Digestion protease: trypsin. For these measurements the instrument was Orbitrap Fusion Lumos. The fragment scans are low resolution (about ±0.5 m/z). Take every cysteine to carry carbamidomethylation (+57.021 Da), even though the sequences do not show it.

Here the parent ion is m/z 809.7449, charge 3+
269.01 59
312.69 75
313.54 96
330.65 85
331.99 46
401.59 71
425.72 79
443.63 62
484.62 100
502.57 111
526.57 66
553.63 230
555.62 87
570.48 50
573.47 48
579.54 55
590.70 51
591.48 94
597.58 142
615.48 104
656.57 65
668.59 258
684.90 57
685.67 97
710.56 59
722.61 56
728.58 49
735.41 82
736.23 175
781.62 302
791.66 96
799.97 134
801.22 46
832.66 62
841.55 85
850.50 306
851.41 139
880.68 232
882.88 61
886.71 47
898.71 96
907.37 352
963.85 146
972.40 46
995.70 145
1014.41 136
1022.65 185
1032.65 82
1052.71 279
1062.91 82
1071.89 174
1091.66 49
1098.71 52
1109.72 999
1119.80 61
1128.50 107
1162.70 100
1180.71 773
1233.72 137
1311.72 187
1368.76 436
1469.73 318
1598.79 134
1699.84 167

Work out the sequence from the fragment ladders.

The precursor m/z of 809.7449 at charge 3+ translates to a neutral mass of 2426.213 Da.

From a start of water plus a proton (19.018), the y ions read from the C-terminal end:
y(n) 553.63: +534.61 = an open gap
y(n) 668.59: +114.96 = D
y(n) 781.62: +113.03 = L/I
y(n) 880.68: +99.06 = V
y(n) 995.70: +115.02 = D
y(n) 1052.71: +57.01 = G
y(n) 1109.72: +57.01 = G
y(n) 1180.71: +70.99 = A
y(n) 1311.72: +131.01 = M
y(n) 1368.76: +57.04 = G
y(n) 1469.73: +100.97 = T
y(n) 1598.79: +129.06 = E
y(n) 1699.84: +101.05 = T
From the final y ion to the full peptide (MH+): 727.38 = an open gap

b ladder as read from the N-terminus, with a proton (1.007) as the base:
b(n) 401.59: +400.58 = an open gap
b(n) 502.57: +100.98 = T
b(n) 615.48: +112.91 = L/I
b(n) 728.58: +113.10 = L/I

Partial sequence: [400.58 Da]TLLTETGMAGGDVLD[534.61 Da]. Leu and Ile weigh the same, so both are written L.

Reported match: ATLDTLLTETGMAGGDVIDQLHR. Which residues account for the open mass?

- ATLD: calculated 400.196, observed 400.58
- QLHR: calculated 534.303, observed 534.61
Calculated mass 2426.211 Da; observed 2426.213 Da.

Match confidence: confident
Assigned peaks: b4 = 401.59, b5 = 502.57, y4 = 553.63, y10++ = 555.62, b6-H2O = 597.58, b6 = 615.48, y12++ = 656.57, y5 = 668.59, y13++ = 684.90, b7-H2O = 710.56, b7 = 728.58, y14++ = 735.41, y6 = 781.62, y15++ = 799.97, y16-H2O++ = 841.55, y16++ = 850.50, y7 = 880.68, y17++ = 907.37, y18++ = 963.85, y8 = 995.70, y19++ = 1014.41, y9 = 1052.71, y20-H2O++ = 1062.91, y20++ = 1071.89, y10-H2O = 1091.66, b11-H2O = 1098.71, y10 = 1109.72, y21++ = 1128.50, y11-H2O = 1162.70, y11 = 1180.71, y12 = 1311.72, y13 = 1368.76, y14 = 1469.73, y15 = 1598.79, y16 = 1699.84